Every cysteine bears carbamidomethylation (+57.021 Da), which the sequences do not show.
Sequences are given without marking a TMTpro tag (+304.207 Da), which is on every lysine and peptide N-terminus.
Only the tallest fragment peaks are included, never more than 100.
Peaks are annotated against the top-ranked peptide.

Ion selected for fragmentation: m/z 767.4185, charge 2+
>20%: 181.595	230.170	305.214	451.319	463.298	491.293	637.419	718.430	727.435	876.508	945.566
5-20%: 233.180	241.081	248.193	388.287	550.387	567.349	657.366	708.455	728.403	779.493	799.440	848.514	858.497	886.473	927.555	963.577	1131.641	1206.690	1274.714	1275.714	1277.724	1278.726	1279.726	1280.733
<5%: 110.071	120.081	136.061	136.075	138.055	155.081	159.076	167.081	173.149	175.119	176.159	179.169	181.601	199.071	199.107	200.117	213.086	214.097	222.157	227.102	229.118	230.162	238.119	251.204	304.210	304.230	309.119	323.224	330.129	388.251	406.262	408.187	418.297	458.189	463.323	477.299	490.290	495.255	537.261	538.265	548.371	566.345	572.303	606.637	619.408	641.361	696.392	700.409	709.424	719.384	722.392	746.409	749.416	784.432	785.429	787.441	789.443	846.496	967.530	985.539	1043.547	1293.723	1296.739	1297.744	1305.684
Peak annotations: 159.08 int AS; 305.21 tag ion; 451.32 y1; 463.30 a1; 491.29 b1; 550.39 y2; 619.41 y3-H2O; 637.42 y3; 657.37 b3-H3PO4; 708.46 y4; 718.43 p-H3PO4^2; 728.40 b4-H3PO4; 779.49 y5; 799.44 b5-H3PO4; 848.51 y6-H3PO4; 886.47 b6-H3PO4; 945.57 y7-H3PO4; 985.54 b7-H3PO4; 1043.55 y7
Best candidate: WPS[Phospho]AASVK
Estimated probability: 0.99
Next best: none found
Formula: C55[13C]14H111N12[15N]4O20P; Calculated mass: 1532.8249 Da; Error: -1.6 ppm; Protein match: Ras-interacting protein 1 (Rasip1, Q3U0S6); Protein positions: 39-46; Precursor neutral mass: 1532.822 Da; Order not shown by the fragments: P2-S3

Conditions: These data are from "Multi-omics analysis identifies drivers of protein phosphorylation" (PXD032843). The specimen is from Mus musculus. The sample: strain: Collaborative Cross strains (mixed in multiplex); material: heart; treatment: fasted 6 hours; extract: Fe-NTA phosphopeptide enrichment; multiplexed samples: male and female mice of 58 Collaborative Cross strains plus pooled reference. Digestion was done with trypsin. Fragmentation was carried out by HCD.